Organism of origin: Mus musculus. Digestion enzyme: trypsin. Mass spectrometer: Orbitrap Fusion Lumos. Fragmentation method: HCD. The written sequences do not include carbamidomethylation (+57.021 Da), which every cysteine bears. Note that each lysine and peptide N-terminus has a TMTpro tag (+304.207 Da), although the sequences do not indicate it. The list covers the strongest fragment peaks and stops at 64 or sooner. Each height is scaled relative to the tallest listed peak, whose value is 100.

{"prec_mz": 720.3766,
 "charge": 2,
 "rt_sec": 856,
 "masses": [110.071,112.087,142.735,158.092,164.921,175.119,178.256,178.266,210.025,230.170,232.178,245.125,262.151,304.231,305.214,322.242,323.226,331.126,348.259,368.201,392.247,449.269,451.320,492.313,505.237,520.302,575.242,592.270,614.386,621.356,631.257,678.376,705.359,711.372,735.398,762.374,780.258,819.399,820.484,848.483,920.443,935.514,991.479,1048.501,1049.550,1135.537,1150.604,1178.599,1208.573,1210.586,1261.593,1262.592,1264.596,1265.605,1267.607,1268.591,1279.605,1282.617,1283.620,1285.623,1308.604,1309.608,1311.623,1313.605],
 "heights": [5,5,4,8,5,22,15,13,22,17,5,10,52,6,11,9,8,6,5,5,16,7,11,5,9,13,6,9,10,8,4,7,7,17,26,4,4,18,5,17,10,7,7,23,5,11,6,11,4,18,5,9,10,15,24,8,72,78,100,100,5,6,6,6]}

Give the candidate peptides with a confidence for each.
#1 SGATGGLSGGESR [high]

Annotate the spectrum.
- imm R-NH3, 112.087
- y1-NH3, 158.092
- y1, 175.119
- y2-NH3, 245.125
- y2, 262.151
- intact tag, 305.214
- int(SGGE), 331.126
- b1, 392.247
- b2, 449.269
- a3, 492.313
- y5, 505.237
- b3, 520.302
- y6-NH3, 575.242
- y6, 592.270
- b4, 621.356
- b5, 678.376
- y7, 705.359
- prec-H2O++, 711.372
- b6, 735.398
- y8, 762.374
- y9, 819.399
- a7, 820.484
- b7, 848.483
- y10, 920.443
- b8, 935.514
- y11, 991.479
- y12, 1048.501
- b10, 1049.550
- a11, 1150.604
- b11, 1178.599

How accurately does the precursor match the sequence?
Theoretical m/z 720.3741; mass error +3.5 ppm.

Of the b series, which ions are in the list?
b1, b2, b3, b4, b5, b6, b7, b8, b10 and b11.